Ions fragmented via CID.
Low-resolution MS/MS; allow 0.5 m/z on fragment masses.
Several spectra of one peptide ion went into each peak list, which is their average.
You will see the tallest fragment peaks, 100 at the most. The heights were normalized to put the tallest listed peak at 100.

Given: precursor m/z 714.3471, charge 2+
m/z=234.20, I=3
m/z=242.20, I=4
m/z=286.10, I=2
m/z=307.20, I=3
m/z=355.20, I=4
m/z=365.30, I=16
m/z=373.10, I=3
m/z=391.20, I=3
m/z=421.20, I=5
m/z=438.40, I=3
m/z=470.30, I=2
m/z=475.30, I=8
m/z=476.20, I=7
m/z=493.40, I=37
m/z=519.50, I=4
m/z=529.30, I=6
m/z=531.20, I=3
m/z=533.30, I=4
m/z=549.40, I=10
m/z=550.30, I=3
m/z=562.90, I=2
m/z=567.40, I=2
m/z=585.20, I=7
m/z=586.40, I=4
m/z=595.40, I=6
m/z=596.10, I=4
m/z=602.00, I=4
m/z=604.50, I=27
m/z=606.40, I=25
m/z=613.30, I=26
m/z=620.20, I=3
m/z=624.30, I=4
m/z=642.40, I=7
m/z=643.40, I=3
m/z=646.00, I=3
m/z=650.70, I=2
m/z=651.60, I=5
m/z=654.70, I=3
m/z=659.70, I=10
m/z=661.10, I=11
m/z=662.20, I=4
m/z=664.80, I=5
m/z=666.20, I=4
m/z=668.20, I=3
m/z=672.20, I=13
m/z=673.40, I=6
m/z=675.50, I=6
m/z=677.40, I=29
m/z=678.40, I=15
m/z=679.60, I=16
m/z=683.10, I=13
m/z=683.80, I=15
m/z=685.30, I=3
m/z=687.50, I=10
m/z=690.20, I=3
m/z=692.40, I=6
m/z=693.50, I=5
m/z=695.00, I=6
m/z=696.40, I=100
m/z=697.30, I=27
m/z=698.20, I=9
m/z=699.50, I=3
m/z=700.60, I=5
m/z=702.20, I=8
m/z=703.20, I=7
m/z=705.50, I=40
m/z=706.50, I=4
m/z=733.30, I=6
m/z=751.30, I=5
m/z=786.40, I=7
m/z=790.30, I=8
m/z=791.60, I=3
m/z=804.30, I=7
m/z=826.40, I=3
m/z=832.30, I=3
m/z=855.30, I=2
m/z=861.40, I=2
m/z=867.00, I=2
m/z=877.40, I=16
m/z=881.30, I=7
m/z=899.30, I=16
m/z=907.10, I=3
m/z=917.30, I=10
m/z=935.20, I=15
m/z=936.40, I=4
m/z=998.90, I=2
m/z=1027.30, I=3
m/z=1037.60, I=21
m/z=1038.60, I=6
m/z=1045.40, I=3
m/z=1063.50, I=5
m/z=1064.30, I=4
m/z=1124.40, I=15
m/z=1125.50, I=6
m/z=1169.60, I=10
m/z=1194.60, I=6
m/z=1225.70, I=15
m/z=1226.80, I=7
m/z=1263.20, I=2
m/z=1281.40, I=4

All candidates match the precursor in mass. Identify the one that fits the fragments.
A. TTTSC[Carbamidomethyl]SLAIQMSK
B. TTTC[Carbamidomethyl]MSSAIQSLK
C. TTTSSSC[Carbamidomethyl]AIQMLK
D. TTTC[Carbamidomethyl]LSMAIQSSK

Answer: A
The b and y ion matches total 19 for A, 8 for B, 10 for C and 7 for D.

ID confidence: 0.99
Peaks accounted for: 234.20 y2; 365.30 y3; 391.20 b4; 475.30 y4-H2O; 493.40 y4; 533.30 b5-H2O; 604.50 y11-H2O++; 606.40 y5; 613.30 y11++; 620.20 b6-H2O; 677.40 y6; 678.40 y6 iso1; 705.50 parent-H2O++; 733.30 b7-H2O; 751.30 b7; 877.40 y8; 1037.60 y9; 1038.60 y9 iso1; 1063.50 b10; 1064.30 b10 iso1; 1194.60 b11; 1225.70 y11; 1226.80 y11 iso1